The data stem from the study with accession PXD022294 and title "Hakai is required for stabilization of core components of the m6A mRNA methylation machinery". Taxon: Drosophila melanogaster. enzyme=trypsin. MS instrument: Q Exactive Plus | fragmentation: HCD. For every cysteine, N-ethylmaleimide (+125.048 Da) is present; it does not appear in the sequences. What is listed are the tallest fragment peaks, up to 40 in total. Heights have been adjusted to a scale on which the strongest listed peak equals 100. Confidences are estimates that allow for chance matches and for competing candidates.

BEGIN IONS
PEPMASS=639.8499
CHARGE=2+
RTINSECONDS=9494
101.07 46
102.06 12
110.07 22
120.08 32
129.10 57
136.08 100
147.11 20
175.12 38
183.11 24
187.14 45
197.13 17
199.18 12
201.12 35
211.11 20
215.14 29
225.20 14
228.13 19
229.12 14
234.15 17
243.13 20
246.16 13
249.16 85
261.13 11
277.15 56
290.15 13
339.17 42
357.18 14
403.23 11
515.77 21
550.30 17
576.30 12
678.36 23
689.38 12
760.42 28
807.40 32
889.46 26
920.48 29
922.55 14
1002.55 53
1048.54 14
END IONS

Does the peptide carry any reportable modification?
Yes, specifically deamidation on Q4.

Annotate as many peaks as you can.
147.11 [y1 +K]; 234.15 [y2 +S]; 576.30 [y5 +NLD]; 689.38 [y6 +I]; 760.42 [y7 +A]; 889.46 [y8 +Q(deam)]; 1002.55 [y9 +L]; 277.15 [b2 +YL]; 129.10 [y1-H2O]; 249.16 [a2]; 136.08 [Imm-Y]

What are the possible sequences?
#1 YLLQ(deam)AINLDSK, probability 0.99

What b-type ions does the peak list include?
b2.

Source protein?
FI04003p (CG1371-RA, B9EQR0), residues 279 to 289 (not unique: other genes encoding it, 2).